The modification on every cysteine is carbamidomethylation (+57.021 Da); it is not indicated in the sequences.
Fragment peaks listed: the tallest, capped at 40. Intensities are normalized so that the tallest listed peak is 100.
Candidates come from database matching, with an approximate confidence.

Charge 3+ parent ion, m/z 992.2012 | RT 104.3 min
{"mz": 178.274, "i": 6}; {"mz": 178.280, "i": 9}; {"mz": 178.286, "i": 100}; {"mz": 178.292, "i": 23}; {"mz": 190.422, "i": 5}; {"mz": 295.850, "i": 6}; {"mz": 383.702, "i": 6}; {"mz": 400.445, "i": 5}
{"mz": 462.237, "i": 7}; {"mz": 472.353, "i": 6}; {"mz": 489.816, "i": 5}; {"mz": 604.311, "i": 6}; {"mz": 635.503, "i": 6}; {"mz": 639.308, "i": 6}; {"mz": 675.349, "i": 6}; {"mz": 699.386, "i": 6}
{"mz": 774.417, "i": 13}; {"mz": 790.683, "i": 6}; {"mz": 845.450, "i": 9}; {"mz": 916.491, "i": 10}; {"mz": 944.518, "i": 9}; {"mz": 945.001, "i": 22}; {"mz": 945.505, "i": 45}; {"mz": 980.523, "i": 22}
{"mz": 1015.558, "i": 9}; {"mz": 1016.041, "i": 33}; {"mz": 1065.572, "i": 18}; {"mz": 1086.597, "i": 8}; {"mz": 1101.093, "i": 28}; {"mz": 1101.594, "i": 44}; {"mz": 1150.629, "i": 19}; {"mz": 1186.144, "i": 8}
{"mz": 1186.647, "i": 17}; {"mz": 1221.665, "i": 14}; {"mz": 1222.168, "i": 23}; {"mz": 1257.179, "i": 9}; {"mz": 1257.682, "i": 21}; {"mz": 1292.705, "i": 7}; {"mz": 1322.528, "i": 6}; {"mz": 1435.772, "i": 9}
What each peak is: y(17)++ 13C 945.505, y(21)++ 13C 1101.594, y(19)++ 1016.041, y(21)++ 1101.093, y(24)++ 13C 1222.168, y(17)++ 945.001, y(18)++ 980.523, y(25)++ 13C 1257.682, y(22)++ 1150.629, y(20)++ 1065.572, y(23)++ 13C 1186.647, y(24)++ 1221.665, b(9) 774.417, y(16)++ 916.491, b(10) 845.450, b(12) 1015.558, b(11) 944.518, y(12) 1435.772, y(25)++ 1257.179, b(13) 1086.597, y(23)++ 1186.144, y(26)++ 1292.705, b(5) 462.237, b(8) 675.349, b(7) 604.311, y(4) 472.353
Top candidate: FGVSAAAAVAVAAGPVEAAEE[+14.0157]KTEFDVILK, probability 15% or FGVSAAAAVAVAAGPVEAAEEKTE[+14.0157]FDVILK, probability 15% or FGVSAAAAVAVAAGPVEAAEEKTEFD[+14.0157]VILK, probability 5% or FGVSAAAAVAVAAGPVEAAE[+14.0157]EKTEFDVILK, probability 5%
The peaks do not settle the modification site.

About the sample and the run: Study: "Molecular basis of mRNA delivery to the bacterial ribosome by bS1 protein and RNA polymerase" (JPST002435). Biological source: Escherichia coli. Proteins were cut into peptides with trypsin. The fragmentation method was HCD, and the measurements were made on Orbitrap Fusion Lumos.